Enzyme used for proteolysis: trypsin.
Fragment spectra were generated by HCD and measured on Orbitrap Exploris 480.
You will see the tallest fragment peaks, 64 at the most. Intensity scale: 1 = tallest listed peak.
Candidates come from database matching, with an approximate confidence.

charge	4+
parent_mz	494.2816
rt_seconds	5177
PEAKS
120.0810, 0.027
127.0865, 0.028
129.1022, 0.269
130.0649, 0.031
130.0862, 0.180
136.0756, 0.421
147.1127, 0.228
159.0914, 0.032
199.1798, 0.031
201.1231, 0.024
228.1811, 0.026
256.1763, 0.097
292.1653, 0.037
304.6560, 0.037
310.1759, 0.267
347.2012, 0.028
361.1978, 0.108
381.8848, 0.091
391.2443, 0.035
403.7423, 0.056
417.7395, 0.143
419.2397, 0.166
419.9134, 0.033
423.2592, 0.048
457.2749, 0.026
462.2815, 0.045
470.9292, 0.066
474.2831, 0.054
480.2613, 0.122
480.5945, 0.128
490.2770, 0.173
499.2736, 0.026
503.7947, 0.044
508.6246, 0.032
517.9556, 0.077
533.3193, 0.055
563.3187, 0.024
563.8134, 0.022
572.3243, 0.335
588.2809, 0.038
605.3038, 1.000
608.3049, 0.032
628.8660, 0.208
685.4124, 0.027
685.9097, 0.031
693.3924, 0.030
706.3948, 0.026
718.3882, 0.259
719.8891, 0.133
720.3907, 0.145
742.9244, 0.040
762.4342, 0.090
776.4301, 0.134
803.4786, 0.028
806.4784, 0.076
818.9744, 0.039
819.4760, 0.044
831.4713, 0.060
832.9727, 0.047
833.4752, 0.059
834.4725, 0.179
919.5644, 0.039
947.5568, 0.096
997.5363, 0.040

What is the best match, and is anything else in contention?
RVYADILHRWQLIYK (0.99)

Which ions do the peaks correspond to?
120.0810 b2-NH3(2+)
129.1022 y1-H2O
130.0862 y1-NH3
136.0756 immonium Y
147.1127 y1
159.0914 immonium W
228.1811 a2
256.1763 b2
292.1653 y2-H2O
310.1759 y2
381.8848 y8(3+)
391.2443 a3
419.2397 b3
423.2592 y3
457.2749 y10(3+)
462.2815 a4
480.2613 b11(3+)
480.5945 b11(3+) isotope
490.2770 b4
503.7947 y7(2+)
517.9556 b12(3+)
563.8134 y8-NH3(2+)
572.3243 y8(2+)
588.2809 b5-NH3
605.3038 b5
608.3049 internal HRWQ
628.8660 y9(2+)
685.4124 y10(2+)
685.9097 y10(2+) isotope
718.3882 b6
719.8891 b11(2+)
720.3907 b11(2+) isotope
742.9244 y11(2+)
776.4301 b12(2+)
803.4786 a7
831.4713 b7
832.9727 b13(2+)
833.4752 b13(2+) isotope

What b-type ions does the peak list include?
b2, b3, b4, b5, b6, b7, b11, b12 and b13.

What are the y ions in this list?
y1, y2, y3, y7, y8, y9, y10 and y11.

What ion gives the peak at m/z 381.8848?
The ion y8(3+) gives the peak at m/z 381.8848; it corresponds to the last 8 residues (HRWQLIYK), charge 3+.